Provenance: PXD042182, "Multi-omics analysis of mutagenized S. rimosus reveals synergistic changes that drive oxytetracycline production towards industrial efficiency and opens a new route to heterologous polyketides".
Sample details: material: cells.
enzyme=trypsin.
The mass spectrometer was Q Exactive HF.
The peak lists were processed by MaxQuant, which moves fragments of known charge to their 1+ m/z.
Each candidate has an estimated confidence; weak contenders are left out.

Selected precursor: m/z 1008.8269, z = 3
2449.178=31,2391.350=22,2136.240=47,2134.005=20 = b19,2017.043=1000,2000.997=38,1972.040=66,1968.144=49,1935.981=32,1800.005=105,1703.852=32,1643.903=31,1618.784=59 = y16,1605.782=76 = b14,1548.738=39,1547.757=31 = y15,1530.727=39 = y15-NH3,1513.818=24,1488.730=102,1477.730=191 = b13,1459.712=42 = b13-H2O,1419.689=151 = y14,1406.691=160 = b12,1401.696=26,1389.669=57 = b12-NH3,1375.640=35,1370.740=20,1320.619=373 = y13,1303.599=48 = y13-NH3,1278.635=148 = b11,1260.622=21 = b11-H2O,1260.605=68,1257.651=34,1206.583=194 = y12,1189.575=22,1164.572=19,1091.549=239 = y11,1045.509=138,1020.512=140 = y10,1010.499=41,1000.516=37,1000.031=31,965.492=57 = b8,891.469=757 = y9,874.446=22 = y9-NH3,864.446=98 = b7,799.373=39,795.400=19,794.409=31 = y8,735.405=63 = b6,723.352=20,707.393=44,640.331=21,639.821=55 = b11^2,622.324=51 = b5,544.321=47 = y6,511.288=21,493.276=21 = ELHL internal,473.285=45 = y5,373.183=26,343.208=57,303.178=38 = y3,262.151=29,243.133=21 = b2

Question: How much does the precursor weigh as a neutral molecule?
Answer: 3023.459 Da = 3 × (m/z − 1.00728).

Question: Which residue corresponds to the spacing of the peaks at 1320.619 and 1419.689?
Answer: Between the peaks lies a gap of 99.070, matching valine (V), for which the residue mass is 99.068.

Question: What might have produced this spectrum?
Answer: {"IEELHLETQNAQAQVNDAEPSYAGLGAR": "confident, 99%"}